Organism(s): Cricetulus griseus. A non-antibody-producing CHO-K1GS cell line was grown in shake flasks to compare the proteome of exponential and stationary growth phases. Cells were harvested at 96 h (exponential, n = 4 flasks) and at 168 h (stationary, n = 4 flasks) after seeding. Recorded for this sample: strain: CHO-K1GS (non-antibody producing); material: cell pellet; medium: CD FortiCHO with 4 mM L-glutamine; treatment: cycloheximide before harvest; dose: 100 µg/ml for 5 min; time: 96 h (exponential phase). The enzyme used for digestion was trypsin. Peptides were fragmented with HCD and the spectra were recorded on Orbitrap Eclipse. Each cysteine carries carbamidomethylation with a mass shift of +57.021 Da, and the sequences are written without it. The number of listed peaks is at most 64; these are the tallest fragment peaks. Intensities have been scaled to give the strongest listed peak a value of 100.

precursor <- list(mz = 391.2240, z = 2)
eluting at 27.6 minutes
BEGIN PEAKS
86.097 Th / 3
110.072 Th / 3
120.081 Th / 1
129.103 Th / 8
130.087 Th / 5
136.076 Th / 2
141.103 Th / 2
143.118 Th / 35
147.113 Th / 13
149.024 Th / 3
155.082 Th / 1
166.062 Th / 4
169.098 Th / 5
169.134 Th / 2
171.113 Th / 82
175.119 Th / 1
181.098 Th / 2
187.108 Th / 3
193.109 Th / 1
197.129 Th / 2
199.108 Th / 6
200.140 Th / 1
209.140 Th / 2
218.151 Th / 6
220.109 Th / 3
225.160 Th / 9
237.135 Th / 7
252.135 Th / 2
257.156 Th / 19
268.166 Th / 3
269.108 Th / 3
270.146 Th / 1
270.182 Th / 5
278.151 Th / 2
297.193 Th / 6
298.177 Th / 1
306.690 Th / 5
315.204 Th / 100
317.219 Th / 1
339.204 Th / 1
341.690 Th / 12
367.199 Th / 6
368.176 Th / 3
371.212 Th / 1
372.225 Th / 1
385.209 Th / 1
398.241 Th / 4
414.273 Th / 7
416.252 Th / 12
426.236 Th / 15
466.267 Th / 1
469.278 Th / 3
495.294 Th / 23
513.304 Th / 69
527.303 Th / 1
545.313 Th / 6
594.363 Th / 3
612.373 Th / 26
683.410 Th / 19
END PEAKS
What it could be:
1. VHMPGLK | 0.90
Modifications: none; Formula: C35H60N10O8S; Calculated monoisotopic mass: 780.4316 Da; Precursor error: +2.3 ppm; Cleavages seen: 5 of 6; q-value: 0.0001; Protein: Protein AHNAK2 isoform X2 (Ahnak2, A0A9J7FZR3); Taxon: Cricetulus griseus; Observed mass: 780.433 Da; Order not shown by the fragments: G5-L6
Fragment annotation:
y1 147.11
y3 317.22
y4 414.27
y5 545.31
y6^2 341.69
b2 237.14
b3 368.18
y1-H2O 129.10
y1-NH3 130.09
a2 209.14
imm. L/I 86.10
imm. H 110.07
Probably mixed in: VAVPTPAK, 2+, precursor 391.74. Ions: b2 171.11, y2 218.15, b3 270.18, y3 315.20, y4 416.25, y5 513.30, y6 612.37, y7 683.41